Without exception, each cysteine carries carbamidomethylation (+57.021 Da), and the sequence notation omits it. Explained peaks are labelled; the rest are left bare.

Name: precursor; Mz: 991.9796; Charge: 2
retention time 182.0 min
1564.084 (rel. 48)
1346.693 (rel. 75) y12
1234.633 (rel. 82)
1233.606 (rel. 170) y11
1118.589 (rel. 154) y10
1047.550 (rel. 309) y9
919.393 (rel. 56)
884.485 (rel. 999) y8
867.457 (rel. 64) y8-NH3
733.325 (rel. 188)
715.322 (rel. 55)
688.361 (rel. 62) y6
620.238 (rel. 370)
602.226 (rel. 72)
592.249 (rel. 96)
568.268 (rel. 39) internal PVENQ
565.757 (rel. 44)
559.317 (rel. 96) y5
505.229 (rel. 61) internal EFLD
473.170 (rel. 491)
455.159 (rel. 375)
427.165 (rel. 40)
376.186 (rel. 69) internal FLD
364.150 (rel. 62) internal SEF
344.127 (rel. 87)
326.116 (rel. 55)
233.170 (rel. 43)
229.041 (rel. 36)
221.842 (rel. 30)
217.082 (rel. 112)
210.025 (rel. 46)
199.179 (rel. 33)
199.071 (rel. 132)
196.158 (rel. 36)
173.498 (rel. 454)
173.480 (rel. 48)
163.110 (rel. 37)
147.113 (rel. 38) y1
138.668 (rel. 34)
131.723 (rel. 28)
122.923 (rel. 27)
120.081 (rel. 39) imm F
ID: CLSEFLDAYPVENQGLK
Confidence: 99%
Modifications: only the fixed ones
Formula: C88H135N21O29S
Monoisotopic mass: 1981.9455 Da
Explained intensity: 41%
Bonds covered: 8 of 16
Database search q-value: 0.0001
From protein: Hexokinase-3 (Hk3, Q3TRM8)
Position in protein: 144-160
Observed mass: 1981.945 Da
Order not shown by the fragments: C1-F5, P10-V11, N13-L16

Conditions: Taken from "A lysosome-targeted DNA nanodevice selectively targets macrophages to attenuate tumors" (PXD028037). organism=Mus musculus. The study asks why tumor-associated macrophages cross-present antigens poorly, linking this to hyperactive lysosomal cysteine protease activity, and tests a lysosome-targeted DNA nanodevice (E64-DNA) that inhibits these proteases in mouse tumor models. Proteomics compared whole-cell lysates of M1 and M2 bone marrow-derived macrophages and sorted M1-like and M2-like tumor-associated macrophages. Protease used: trypsin. The fragmentation method was HCD, and the measurements were made on Orbitrap Fusion Lumos.